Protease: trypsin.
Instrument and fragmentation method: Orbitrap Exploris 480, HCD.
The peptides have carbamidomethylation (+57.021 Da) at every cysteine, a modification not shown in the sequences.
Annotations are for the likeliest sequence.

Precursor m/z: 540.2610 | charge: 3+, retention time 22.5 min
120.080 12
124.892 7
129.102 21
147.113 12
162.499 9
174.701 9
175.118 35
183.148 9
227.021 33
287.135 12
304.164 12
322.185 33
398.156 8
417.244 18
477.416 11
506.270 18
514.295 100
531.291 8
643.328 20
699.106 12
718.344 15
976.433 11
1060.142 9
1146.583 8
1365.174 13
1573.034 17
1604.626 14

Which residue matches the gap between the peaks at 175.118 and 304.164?
The spacing comes out at 129.046. That corresponds to glutamate (E), residue mass 129.043.

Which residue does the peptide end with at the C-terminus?
Arginine (R)

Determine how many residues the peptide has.
Peptide length = 14 residues.

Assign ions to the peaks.
175.118	y1 +R
304.164	y2 +E
417.244	y3 +I
514.295	y4 +P
643.328	y5 +E
322.185	b3 +ALH
506.270	b5 +PS
718.344	b7 +PD
976.433	b9 +EE
287.135	y2-NH3

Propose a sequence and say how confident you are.
ALHPSPDEEEPIER
Estimated confidence: 99%